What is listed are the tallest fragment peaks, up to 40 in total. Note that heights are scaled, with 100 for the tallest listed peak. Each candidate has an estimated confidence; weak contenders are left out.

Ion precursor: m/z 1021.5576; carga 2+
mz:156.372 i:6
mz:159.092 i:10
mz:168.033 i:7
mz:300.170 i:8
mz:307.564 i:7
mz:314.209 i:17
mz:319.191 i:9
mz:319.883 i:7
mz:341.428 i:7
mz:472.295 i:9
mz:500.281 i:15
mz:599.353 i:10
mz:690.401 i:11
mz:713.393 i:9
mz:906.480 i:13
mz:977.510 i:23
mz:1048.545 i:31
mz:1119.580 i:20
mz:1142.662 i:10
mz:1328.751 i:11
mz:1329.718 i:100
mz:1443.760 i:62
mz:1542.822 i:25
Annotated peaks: 690.40: y6; 906.48: y8 +TD; 977.51: y9 +A; 1048.55: y10 +A; 1119.58: y11 +A; 1329.72: y13 +PL; 1443.76: y14 +N; 1542.82: y15 +V; 314.21: b3 +SIL; 500.28: b4 +W; 599.35: b5 +V; 713.39: b6 +N; 472.30: a4; 300.17: internal LW; 159.09: immonium W
ID: SILWVNPLAAATDYAPLAR (high)
PTMs: none
Elemental formula: C95H148N24O26
Mass error: +0.5 ppm
Matched intensity: 85%
Bonds covered: 9 of 18
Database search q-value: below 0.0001
Residues whose order the peaks leave open: S1-L3, P7-L8, T12-D13, Y14-R19

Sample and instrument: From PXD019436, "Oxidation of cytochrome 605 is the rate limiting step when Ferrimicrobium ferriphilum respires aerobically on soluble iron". The sample comes from Ferrimicrobium acidiphilum DSM 19497. Sample details: strain: DSM 19497; material: cells. Digestion: trypsin. Fragmentation by HCD; spectra measured on Orbitrap Fusion.